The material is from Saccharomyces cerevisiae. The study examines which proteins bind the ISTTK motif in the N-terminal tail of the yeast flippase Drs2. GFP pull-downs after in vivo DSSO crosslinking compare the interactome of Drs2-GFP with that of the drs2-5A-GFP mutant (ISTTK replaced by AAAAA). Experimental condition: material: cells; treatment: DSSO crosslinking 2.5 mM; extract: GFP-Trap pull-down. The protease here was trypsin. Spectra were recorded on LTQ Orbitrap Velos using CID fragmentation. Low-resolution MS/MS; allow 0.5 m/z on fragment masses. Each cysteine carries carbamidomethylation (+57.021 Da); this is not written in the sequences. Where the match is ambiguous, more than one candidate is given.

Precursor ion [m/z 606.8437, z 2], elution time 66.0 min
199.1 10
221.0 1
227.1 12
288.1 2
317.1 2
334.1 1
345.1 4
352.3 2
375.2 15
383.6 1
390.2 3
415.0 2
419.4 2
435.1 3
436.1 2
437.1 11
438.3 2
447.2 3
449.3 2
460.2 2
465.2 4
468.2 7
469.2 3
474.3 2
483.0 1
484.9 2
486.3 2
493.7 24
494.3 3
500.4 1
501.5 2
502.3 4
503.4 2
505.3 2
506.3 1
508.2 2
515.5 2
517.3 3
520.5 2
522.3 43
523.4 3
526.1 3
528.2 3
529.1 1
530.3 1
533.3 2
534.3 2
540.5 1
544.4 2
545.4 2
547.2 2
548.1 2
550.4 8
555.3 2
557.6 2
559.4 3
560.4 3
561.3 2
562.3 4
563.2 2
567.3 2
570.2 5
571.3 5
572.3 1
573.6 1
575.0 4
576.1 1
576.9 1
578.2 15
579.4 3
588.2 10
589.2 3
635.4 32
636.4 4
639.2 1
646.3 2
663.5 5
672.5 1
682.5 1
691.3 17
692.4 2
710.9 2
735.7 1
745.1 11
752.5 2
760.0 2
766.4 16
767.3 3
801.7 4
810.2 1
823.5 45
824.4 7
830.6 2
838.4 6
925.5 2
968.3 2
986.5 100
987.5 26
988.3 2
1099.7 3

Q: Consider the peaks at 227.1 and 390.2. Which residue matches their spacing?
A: The interval measures 163.1 and matches tyrosine (Y), residue mass 163.1.

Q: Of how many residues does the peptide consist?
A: Residue count: 10.

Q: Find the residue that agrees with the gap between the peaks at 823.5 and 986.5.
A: A residue mass of 163.1, that of tyrosine (Y), matches the observed gap of 163.0.

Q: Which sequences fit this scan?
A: {"LLYGMIFSLR": 0.99}

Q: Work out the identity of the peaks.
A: 375.2 y3, 522.3 y4, 635.4 y5, 766.4 y6, 823.5 y7, 986.5 y8, 493.7 y8 2+, 1099.7 y9, 550.4 y9 2+, 227.1 b2, 390.2 b3, 447.2 b4, 578.2 b5, 691.3 b6, 838.4 b7, 199.1 a2, 523.4 y4 iso1, 579.4 b5 iso1, 636.4 y5 iso1, 692.4 b6 iso1, 767.3 y6 iso1, 824.4 y7 iso1, 987.5 y8 iso1

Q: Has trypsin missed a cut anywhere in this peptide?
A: Zero missed sites.

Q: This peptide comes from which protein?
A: Trafficking protein particle complex subunit BET5 (BET5, Q03630), residues 43 to 52.

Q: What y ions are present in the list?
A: y3, y4, y5, y6, y7, y8 and y9.